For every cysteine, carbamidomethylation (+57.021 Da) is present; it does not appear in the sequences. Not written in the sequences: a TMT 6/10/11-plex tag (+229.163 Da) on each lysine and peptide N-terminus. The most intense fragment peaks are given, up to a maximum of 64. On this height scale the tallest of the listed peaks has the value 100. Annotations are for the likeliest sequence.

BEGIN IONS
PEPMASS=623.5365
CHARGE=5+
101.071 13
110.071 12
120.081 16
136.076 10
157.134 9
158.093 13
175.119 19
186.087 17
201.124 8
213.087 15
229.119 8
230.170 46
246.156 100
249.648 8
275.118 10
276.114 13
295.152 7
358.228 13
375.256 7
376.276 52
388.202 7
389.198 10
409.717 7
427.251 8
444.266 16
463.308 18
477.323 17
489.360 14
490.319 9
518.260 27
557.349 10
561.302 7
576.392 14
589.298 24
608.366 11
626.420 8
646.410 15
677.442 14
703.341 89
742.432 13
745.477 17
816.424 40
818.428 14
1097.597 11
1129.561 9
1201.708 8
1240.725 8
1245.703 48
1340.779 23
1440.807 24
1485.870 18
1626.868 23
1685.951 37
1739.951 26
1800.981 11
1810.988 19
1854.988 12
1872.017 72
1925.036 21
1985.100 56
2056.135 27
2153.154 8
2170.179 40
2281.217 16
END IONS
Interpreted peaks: 175.12: y1; 246.16: y2; 1201.71: y9; 1485.87: y11; 1685.95: y13; 1800.98: y14; 1872.02: y15; 1985.10: y16; 2056.14: y17; 2170.18: y18; 358.23: b1; 518.26: b2; 589.30: b3; 703.34: b4; 816.42: b5; 1129.56: b8; 158.09: y1-17; 1340.78: y10-17; 1854.99: y15-17; 2153.15: y18-17; 2281.22: y19-17; 561.30: a3; 186.09: int(AN); 101.07: Imm-Q; 230.17: whole tag
Potential peptides:
- QCANLQNAIADAEQRGELALKDAR | 99%
Elemental formula: C124[13C]8H223N39[15N]2O43S
Precursor error: +0.3 ppm
Bond coverage: 15 of 23
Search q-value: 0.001
Organism: Homo sapiens

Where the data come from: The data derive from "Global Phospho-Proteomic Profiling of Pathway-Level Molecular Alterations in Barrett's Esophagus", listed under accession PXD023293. The origin of the sample is Homo sapiens. Sample details: material: esophageal biopsy; multiplexed: Barrett's esophagus, paired adjacent normal and non-Barrett's control biopsies. The digestion used trypsin. Tandem mass spectra were obtained on Q Exactive HF-X. Multiply charged fragments may be listed at their singly charged m/z, since the data were charge-deconvoluted.